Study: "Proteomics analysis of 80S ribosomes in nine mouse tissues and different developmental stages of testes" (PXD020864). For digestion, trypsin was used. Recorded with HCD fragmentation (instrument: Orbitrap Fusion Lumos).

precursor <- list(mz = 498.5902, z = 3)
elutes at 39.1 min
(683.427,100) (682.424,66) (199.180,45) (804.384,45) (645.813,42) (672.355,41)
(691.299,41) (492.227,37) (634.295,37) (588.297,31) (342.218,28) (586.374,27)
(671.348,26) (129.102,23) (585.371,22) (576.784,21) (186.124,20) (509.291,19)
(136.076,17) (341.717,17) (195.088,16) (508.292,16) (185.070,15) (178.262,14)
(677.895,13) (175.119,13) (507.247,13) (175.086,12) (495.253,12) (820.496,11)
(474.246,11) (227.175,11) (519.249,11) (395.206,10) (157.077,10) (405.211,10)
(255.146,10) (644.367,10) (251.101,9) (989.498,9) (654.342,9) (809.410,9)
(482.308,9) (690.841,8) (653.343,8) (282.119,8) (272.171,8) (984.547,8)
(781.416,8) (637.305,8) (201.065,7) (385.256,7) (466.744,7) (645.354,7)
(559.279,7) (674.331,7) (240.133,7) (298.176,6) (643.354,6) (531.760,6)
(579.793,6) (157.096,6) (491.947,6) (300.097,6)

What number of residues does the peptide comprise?
It contains 13 residues.

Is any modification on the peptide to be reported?
The answer is no.

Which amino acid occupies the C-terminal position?
Arginine, R.

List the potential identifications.
LIDYGKLGDTNER, 99%

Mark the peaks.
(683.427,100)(none) (682.424,66)(none) (199.180,45)(a2) (804.384,45)(y7) (645.813,42)(none) (672.355,41)(none)
(691.299,41)(y6) (492.227,37)(none) (634.295,37)(y11²⁺) (588.297,31)(none) (342.218,28)(none) (586.374,27)(none)
(671.348,26)(none) (129.102,23)(none) (585.371,22)(none) (576.784,21)(y10²⁺) (186.124,20)(none) (509.291,19)(none)
(136.076,17)(immonium Y) (341.717,17)(none) (195.088,16)(none) (508.292,16)(none) (185.070,15)(none) (178.262,14)(none)
(677.895,13)(none) (175.119,13)(y1) (507.247,13)(none) (175.086,12)(none) (495.253,12)(y9²⁺) (820.496,11)(none)
(474.246,11)(none) (227.175,11)(b2) (519.249,11)(y4) (395.206,10)(none) (157.077,10)(none) (405.211,10)(none)
(255.146,10)(none) (644.367,10)(none) (251.101,9)(none) (989.498,9)(y9) (654.342,9)(none) (809.410,9)(none)
(482.308,9)(none) (690.841,8)(y12²⁺) (653.343,8)(none) (282.119,8)(none) (272.171,8)(none) (984.547,8)(none)
(781.416,8)(none) (637.305,8)(none) (201.065,7)(none) (385.256,7)(none) (466.744,7)(y8²⁺) (645.354,7)(none)
(559.279,7)(none) (674.331,7)(none) (240.133,7)(none) (298.176,6)(none) (643.354,6)(none) (531.760,6)(none)
(579.793,6)(none) (157.096,6)(none) (491.947,6)(none) (300.097,6)(none)
Another precursor seems to contribute: HGSIIYHPSLLPR/3 at m/z 497.28, with 195.088 (b2); 272.171 (y2); 282.119 (b3); 385.256 (y3); 395.206 (b4); 585.371 (y5); 671.348 (b6); 682.424 (y6)